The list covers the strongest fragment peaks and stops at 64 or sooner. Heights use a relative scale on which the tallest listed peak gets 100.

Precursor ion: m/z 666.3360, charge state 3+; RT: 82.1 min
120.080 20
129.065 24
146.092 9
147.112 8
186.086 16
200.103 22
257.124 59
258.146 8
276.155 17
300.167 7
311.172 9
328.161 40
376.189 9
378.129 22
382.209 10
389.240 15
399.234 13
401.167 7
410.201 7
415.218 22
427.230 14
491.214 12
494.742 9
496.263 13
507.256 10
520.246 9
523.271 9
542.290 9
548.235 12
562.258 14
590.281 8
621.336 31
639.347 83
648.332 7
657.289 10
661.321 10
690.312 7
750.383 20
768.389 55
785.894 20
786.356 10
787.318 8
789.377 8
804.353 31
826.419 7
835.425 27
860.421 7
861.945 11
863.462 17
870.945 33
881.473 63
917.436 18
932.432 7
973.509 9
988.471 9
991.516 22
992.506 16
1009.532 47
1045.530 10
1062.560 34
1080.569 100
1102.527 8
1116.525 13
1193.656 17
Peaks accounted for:
147.112 → y1
276.155 → y2
389.240 → y3
542.290 → y4
639.347 → y5
768.389 → y6
881.473 → y7
1009.532 → y8
1080.569 → y9
1193.656 → y10
785.894 → y13 2+
835.425 → y14 2+
870.945 → y15 2+
129.065 → b2
257.124 → b3
328.161 → b4
427.230 → b5
657.289 → b7
804.353 → b8
917.436 → b9
988.471 → b10
1116.525 → b11
258.146 → y2-H2O
621.336 → y5-H2O
311.172 → y5-H2O 2+
750.383 → y6-H2O
376.189 → y6-NH3 2+
863.462 → y7-H2O
991.516 → y8-H2O
992.506 → y8-NH3
496.263 → y8-H2O 2+
1062.560 → y9-H2O
826.419 → y14-H2O 2+
861.945 → y15-H2O 2+
410.201 → b5-NH3
787.318 → b8-NH3
300.167 → a4
399.234 → a5
186.086 → internal-GQ
200.103 → internal-QA
378.129 → internal-DDF
401.167 → internal-AVDD
491.214 → internal-DDFI
120.080 → immonium F
Call: AGQAVDDFIAQLEPH[Oxidation]LEK
ID confidence: fairly confident
Mods: oxidation on H15
Calculated mass: 1995.9902 Da
Bonds covered: 15 of 17
Precursor neutral mass: 1995.986 Da

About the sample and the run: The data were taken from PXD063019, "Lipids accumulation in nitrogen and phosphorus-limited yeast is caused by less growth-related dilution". Organisms in this study: Yarrowia lipolytica and Rhodotorula toruloides. Protein cleavage by trypsin. The peptide ions were fragmented by HCD.